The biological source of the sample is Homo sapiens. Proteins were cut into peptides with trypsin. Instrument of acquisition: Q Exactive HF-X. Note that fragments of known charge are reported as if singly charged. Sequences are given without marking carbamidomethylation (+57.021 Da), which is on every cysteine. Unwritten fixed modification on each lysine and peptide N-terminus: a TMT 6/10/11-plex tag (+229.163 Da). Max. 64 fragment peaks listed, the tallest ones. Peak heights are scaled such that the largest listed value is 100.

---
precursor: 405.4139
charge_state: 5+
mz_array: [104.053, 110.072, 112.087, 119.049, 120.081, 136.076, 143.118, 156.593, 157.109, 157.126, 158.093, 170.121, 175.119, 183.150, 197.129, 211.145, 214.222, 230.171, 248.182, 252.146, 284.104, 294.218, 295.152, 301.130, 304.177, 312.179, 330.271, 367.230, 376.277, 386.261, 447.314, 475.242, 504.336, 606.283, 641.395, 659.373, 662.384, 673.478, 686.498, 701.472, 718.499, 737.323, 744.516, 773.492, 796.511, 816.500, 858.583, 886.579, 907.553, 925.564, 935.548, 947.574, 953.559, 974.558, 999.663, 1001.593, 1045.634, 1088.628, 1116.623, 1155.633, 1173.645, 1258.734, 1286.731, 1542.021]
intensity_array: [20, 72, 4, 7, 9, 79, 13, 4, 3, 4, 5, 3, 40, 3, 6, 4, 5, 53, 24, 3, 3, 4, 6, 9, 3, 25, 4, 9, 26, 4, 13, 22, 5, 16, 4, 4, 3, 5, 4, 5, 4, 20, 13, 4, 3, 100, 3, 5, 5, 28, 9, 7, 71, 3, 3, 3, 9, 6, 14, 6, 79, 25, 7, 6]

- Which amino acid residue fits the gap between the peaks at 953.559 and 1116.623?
  The gap equals 163.064 and corresponds to tyrosine (Y), which has a residue mass of 163.063.

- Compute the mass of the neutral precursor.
  2022.033 Da, the result of (m/z minus 1.00728) times 5.

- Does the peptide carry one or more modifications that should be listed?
  No, none.

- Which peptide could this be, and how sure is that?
  1) NKDHYGIMMYHR (confident, 99%)

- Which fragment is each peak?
  imm M 104.053; imm H 110.072; imm R-NH3 112.087; imm Y 136.076; y2^2 156.593; y1-H2O 157.109; y1-NH3 158.093; y1 175.119; whole tag 230.171; y2-NH3 295.152; internal HY 301.130; y2 312.179; y3 475.242; y4 606.283; a2 673.478; b2 701.472; y5 737.323; b3 816.500; a4 925.564; b4-H2O 935.548; b4 953.559; a5 1088.628; b5 1116.623; b6-H2O 1155.633; b6 1173.645; a7 1258.734; b7 1286.731

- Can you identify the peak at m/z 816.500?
  Assignment for m/z 816.500: b3, i.e. the first 3 residues (NKD), charge 1+.

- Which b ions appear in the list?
  b2, b3, b4, b5, b6 and b7.

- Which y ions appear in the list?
  y1, y2, y3, y4 and y5.